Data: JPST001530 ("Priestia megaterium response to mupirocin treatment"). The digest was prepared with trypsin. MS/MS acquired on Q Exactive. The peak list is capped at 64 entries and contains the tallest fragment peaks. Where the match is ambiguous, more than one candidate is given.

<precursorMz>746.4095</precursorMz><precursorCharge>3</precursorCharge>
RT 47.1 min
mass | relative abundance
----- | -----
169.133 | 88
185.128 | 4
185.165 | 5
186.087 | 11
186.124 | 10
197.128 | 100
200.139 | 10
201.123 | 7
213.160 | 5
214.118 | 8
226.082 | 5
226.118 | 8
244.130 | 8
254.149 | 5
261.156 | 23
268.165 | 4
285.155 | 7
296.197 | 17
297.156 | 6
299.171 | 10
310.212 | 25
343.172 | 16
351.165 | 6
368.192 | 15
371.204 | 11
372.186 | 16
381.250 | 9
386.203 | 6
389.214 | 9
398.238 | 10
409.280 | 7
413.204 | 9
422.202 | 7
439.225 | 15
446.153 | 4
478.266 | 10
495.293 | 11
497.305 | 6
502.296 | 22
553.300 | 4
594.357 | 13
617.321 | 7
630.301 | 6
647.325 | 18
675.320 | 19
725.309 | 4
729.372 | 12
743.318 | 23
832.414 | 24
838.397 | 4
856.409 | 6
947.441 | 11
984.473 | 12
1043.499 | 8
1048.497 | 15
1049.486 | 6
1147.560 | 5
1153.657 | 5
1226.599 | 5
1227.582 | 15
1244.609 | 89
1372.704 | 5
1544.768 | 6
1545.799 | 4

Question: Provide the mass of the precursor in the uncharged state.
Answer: Multiplying (m/z − 1.00728) by 3 gives a neutral mass of 2236.207 Da.

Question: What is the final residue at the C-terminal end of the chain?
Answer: Residue: lysine (K).

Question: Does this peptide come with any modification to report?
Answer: No, there is none to report.

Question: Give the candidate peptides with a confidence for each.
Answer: VPVIANVTAKPVTDSQDIQNK (confident, 99%)

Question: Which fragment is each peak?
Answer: 169.133 a(2)+, 185.128 int IA, 185.165 int VI-CO, 186.087 int AN, 186.124 int NV-CO, 197.128 b(2)+, 200.139 int AK, 201.123 int VT, 213.160 int VI, 214.118 int NV, 244.130 y(2)-NH3+, 261.156 y(2)+, 285.155 int ANV, 296.197 b(3)+, 299.171 int IAN, 310.212 int PVI, 371.204 y(3)-H2O+, 372.186 y(3)-NH3+, 381.250 int PVIA, 386.203 int ANVT, 389.214 y(3)+, 398.238 int VIAN, 409.280 b(4)+, 413.204 int PVTD, 446.153 int DSQD, 495.293 int PVIAN, 497.305 b(10)++, 502.296 y(4)+, 594.357 b(6)+, 617.321 y(5)+, 832.414 y(7)+, 947.441 y(8)+, 1048.497 y(9)+, 1147.560 y(10)+, 1226.599 y(11)-H2O+, 1227.582 y(11)-NH3+, 1244.609 y(11)+, 1372.704 y(12)+